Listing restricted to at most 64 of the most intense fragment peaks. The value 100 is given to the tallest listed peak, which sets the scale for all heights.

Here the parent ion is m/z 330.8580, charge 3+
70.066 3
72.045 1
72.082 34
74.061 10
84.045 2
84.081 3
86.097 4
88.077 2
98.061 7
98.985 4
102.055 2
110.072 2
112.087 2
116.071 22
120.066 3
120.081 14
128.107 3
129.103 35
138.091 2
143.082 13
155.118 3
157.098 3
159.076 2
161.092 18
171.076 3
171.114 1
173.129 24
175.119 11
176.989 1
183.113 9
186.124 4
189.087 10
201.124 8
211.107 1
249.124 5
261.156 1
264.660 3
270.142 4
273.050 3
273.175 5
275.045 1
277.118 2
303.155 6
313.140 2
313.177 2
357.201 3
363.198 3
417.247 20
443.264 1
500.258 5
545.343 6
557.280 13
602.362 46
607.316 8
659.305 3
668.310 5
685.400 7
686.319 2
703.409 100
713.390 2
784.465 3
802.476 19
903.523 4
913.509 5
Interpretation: STVTGKLER
Est. probability: 0.99
Mods: none | Calculated monoisotopic mass: 989.5506 Da | Share of listed intensity explained: 65% | Cleavages seen: 7 of 8 | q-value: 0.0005 | From protein: WD40 repeat-containing protein SMU1 (SMU1, Q2TAY7) | Location: 470-478 | Taxon: Homo sapiens | Stretches of unproven order: L7-E8
Explained peaks:
| m/z | ion |
|---|---|
| 175.119 | y1 +R |
| 417.247 | y3 +LE |
| 545.343 | y4 +K |
| 273.175 | y4++ |
| 602.362 | y5 +G |
| 703.409 | y6 +T |
| 802.476 | y7 +V |
| 903.523 | y8 +T |
| 189.087 | b2 +ST |
| 264.660 | y4-NH3++ |
| 685.400 | y6-H2O |
| 784.465 | y7-H2O |
| 443.264 | y8-H2O++ |
| 171.076 | b2-H2O |
| 270.142 | b3-H2O |
| 161.092 | a2 |
| 159.076 | TG internal |
| 173.129 | TV-CO internal |
| 183.113 | TV-H2O internal |
| 186.124 | GK internal |
| 201.124 | TV internal |
| 72.082 | immonium V |
| 74.061 | immonium T |
| 84.045 | immonium E-H2O |
| 84.081 | immonium K-NH3 |
| 86.097 | immonium L/I |
| 102.055 | immonium E |
| 112.087 | immonium R-NH3 |

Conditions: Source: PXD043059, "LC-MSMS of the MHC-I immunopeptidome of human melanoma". Organism of origin: Homo sapiens. Sample details: extract: MHC class I immunoprecipitated peptides. These peptides were analyzed without prior protease digestion. Instrument for these spectra: orbitrap.